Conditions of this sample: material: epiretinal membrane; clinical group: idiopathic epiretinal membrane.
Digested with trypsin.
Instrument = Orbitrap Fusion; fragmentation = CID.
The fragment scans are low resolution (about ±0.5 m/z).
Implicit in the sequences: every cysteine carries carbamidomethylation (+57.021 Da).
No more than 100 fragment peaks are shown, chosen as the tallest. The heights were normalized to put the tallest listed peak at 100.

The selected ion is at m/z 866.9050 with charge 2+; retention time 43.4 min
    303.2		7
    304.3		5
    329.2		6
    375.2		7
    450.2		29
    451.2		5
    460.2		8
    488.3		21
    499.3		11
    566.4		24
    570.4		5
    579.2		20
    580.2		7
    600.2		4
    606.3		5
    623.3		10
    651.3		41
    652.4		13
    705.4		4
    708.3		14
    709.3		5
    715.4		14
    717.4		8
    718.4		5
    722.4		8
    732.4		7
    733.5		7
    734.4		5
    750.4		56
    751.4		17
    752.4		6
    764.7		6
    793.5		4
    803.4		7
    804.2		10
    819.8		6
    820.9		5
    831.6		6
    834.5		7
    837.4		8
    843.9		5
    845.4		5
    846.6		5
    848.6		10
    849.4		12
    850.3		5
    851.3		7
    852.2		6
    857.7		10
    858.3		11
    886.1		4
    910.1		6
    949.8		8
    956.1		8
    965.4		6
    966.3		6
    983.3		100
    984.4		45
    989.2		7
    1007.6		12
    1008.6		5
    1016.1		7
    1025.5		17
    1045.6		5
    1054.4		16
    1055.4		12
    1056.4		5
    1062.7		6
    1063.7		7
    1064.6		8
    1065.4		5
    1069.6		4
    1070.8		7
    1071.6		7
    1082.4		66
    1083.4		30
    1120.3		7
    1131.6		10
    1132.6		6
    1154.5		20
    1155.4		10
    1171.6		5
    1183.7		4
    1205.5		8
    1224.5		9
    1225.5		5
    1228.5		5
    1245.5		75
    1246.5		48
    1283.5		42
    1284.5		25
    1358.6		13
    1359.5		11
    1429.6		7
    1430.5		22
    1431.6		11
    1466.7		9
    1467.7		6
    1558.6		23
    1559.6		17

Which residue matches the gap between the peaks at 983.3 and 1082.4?
Difference 99.1, in line with valine (V) (residue mass 99.1).

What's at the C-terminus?
R, that is, arginine.

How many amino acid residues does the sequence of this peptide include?
Number of residues: 14.

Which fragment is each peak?
y2	303.2
y3	450.2
y4	579.2
y5	708.3
y7	983.3
y8	1082.4
y9	1245.5
y10	1358.6
y11	1429.6
y11++	715.4
b4	375.2
b5	488.3
b6	651.3
b7	750.4
b9	1025.5
b10	1154.5
b11	1283.5
b12	1430.5
b13	1558.6
y6-NH3	851.3
y9-NH3	1228.5
b7-H2O	732.4
a5	460.2
a7	722.4
a8	837.4
a6 or y9++	623.3
precursor-H2O++	857.7
y3 iso1	451.2
y4 iso1	580.2
b6 iso1	652.4
y5 iso1	709.3
b7 iso1	751.4
y7 iso1	984.4
y8 iso1	1083.4
b10 iso1	1155.4
y9 iso1	1246.5
b11 iso1	1284.5
y10 iso1	1359.5
b12 iso1	1431.6
b13 iso1	1559.6

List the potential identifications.
GFVALYVDCEEFQR, 99%

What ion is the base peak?
mz=983.3; ion=y7; description=the last 7 residues (DCEEFQR), charge 1+